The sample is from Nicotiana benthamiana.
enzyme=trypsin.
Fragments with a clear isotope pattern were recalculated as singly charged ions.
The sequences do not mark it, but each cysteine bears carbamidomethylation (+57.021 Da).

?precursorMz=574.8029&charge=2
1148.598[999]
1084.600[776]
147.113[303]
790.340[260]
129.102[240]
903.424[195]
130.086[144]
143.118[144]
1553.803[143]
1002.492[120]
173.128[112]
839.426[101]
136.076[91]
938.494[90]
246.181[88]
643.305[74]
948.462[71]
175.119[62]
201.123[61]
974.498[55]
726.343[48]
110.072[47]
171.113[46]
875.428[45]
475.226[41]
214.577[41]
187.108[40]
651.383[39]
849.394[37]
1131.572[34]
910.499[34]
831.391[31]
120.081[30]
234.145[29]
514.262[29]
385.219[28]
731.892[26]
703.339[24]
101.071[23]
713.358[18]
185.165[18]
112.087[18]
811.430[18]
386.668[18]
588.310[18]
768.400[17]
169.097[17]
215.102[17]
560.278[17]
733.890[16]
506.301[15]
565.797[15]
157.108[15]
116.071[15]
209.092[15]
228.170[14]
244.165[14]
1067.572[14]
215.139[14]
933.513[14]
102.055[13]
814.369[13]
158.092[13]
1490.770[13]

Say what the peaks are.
[(147.113, "y1 +K"), (246.181, "y2 +V"), (506.301, "y4 +M(+15.99)L"), (385.219, "b3 +RVE"), (514.262, "b4 +E"), (643.305, "b5 +E"), (790.340, "b6 +M(+15.99)"), (903.424, "b7 +L"), (1002.492, "b8 +V"), (129.102, "y1-H2O"), (130.086, "y1-NH3"), (228.170, "y2-H2O"), (726.343, "b6-CH4SO"), (386.668, "b6-H2O++"), (839.426, "b7-CH4SO"), (938.494, "b8-CH4SO"), (875.428, "a7"), (974.498, "a8"), (565.797, "parent-H2O++"), (1148.598, "parent"), (102.055, "E immonium"), (112.087, "R-NH3 immonium")]

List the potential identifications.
{"RVEEEM(+15.99)LVK": 0.99}

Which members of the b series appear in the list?
b3, b4, b5, b6, b7 and b8.

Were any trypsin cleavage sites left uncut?
It contains 1, located after R1.

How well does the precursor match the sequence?
With a calculated m/z of 574.8026, the error comes to +0.5 ppm.

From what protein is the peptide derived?
Acetyl-CoA carboxylase 1-like (LOC104211137, A0A1U7V9F9, Nicotiana sylvestris), residues 2151 to 2159 (not unique: other genes encoding it, 3).